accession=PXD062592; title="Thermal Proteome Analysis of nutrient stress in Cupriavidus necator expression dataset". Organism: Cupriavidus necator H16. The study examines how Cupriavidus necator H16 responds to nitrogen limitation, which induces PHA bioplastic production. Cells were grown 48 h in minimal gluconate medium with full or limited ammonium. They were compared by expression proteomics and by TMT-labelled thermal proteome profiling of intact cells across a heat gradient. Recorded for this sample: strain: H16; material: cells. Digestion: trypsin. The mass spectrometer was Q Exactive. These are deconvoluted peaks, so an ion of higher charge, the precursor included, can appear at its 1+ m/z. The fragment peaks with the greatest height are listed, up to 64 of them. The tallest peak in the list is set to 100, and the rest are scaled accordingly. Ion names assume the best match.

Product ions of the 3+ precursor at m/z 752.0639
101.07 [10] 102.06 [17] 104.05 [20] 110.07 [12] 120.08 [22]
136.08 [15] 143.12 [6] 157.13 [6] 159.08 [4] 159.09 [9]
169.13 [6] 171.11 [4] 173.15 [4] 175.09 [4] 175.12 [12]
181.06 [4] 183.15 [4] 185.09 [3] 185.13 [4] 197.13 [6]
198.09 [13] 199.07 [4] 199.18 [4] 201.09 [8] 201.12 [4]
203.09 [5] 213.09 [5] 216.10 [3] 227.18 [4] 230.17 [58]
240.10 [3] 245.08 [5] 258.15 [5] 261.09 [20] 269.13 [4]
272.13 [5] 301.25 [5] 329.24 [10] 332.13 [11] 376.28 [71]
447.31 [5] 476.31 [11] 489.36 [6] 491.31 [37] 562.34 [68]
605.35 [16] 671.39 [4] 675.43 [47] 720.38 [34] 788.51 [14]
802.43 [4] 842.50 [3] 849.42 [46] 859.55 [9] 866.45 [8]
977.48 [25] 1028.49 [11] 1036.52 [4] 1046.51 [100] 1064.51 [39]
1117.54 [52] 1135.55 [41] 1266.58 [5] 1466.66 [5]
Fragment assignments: 376.28 -> y1; 491.31 -> y2; 562.34 -> y3; 675.43 -> y4; 788.51 -> y5; 859.55 -> y6; 329.24 -> b1; 476.31 -> b2; 605.35 -> b3; 720.38 -> b4; 849.42 -> b5; 977.48 -> b6; 1064.51 -> b7; 1135.55 -> b8; 1466.66 -> b11; 1046.51 -> b7-H2O; 1117.54 -> b8-H2O; 301.25 -> a1; 1036.52 -> a7; 157.13 -> int AI-CO; 159.08 -> int SA; 175.09 -> int AM-CO; 185.13 -> int AI; 198.09 -> int QS-H2O; 199.18 -> int IL-CO; 201.09 -> int EA; 203.09 -> int AM; 216.10 -> int QS; 227.18 -> int IL; 245.08 -> int ED; 261.09 -> int ME; 332.13 -> int AME; 101.07 -> Imm-Q; 102.06 -> Imm-E; 104.05 -> Imm-M; 120.08 -> Imm-F; 230.17 -> cleaved tag
Call: [TMT6plex]-VFEDEQSAMEAILADK[TMT6plex] (confident, 99%)
Mods: a TMT 6/10/11-plex tag on the N-terminus and a TMT 6/10/11-plex tag on K16; Elemental formula: C93[13C]8H162N20[15N]2O33S; Calculated mass: 2253.1604 Da; Precursor mass error: +4.2 ppm; Matched intensity: 84%; Cleavages seen: 14 of 15